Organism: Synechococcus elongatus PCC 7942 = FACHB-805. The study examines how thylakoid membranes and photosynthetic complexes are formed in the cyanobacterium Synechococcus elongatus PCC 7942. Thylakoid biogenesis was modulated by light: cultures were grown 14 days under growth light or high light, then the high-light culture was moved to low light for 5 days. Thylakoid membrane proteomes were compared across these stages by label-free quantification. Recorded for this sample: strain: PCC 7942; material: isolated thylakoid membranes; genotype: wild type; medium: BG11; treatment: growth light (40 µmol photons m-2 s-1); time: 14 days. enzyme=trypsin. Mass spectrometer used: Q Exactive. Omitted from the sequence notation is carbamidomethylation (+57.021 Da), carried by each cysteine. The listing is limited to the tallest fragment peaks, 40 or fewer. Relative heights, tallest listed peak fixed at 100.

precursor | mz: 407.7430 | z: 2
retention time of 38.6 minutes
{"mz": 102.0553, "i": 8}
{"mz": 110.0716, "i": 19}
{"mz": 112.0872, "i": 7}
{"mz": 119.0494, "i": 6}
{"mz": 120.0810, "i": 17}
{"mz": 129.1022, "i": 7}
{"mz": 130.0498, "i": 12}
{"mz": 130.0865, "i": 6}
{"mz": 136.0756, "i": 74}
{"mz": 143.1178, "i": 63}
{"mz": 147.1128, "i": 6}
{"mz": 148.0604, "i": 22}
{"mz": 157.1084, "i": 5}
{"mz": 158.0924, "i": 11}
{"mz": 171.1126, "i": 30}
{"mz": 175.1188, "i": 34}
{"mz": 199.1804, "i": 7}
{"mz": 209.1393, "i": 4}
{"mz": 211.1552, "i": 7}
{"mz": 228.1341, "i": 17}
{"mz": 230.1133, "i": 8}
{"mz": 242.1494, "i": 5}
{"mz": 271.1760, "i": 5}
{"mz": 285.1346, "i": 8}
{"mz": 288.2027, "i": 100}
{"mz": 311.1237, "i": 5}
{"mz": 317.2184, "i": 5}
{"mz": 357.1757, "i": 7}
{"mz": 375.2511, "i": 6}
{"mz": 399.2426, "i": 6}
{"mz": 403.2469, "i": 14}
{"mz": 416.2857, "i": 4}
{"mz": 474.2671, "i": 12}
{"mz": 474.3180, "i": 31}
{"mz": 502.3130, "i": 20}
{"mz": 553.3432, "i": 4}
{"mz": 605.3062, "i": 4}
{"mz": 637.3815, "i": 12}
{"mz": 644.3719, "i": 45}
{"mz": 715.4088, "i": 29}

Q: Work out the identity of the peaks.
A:
| m/z | ion |
|---|---|
| 175.1188 | y1 |
| 288.2027 | y2 |
| 474.2671 | y4 |
| 644.3719 | y6 |
| 715.4088 | y7 |
| 171.1126 | b2 |
| 228.1341 | b3 |
| 157.1084 | y1-H2O |
| 158.0924 | y1-NH3 |
| 271.1760 | y2-NH3 |
| 143.1178 | a2 |
| 242.1494 | int. AGL |
| 357.1757 | int. GLAD |
| 112.0872 | R-NH3 immonium |

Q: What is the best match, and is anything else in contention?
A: VAGLADLR
Chance of being right: 0.99

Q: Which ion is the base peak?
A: m/z 288.2027 is due to y2, that is, the last 2 residues (LR), charge 1+.

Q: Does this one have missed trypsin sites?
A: The peptide contains none.

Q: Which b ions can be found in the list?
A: b2 and b3.

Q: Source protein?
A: Pyrroline-5-carboxylate reductase (proC, Q31LI1), residues 79 to 86.